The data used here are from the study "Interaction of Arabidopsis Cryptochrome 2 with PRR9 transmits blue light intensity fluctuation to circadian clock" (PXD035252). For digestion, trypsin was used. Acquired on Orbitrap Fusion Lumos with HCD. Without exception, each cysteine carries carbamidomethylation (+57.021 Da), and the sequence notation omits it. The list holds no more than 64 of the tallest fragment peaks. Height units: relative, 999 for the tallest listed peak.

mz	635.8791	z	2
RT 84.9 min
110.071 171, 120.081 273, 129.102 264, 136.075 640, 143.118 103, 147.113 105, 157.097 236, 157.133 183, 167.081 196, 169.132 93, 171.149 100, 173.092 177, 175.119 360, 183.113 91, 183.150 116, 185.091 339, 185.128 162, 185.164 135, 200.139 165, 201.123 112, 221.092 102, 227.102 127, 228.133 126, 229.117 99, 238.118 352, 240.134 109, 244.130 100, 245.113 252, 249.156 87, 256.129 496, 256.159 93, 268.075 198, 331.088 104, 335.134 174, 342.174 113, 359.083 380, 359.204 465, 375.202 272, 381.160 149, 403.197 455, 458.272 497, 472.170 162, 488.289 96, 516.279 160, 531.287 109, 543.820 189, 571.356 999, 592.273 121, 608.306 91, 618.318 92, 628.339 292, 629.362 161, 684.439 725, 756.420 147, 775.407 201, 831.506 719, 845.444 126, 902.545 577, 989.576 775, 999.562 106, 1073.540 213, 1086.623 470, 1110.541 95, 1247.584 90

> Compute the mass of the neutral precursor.
1269.744 Da, the result of (m/z minus 1.00728) times 2.

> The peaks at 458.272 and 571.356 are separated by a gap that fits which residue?
The peaks are 113.084 apart, matching leucine or isoleucine (L/I) with residue mass 113.084.

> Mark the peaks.
175.119	y1
359.204	y3
458.272	y4
571.356	y5
684.439	y6
831.506	y7
902.545	y8
989.576	y9
1086.623	y10
543.820	y10++
185.128	b2
342.174	y3-NH3
157.133	a2
157.097	PS-CO internal
167.081	PS-H2O internal
185.091	PS internal
238.118	APS-H2O internal
256.129	APS internal
403.197	PSAF internal
516.279	PSAFI internal
629.362	PSAFIL internal
120.081	imm(F)

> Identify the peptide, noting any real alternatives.
LAPSAFILVPSR
Estimated confidence: secure, 99%

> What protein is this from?
DEAD-box ATP-dependent RNA helicase 16 (RH16, Q9SW44), residues 119 to 130 (not unique: other genes encoding it, 2).

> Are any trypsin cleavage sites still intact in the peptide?
Count: 0.

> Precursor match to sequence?
Calculation gives m/z 635.8795, hence an error of -0.7 ppm.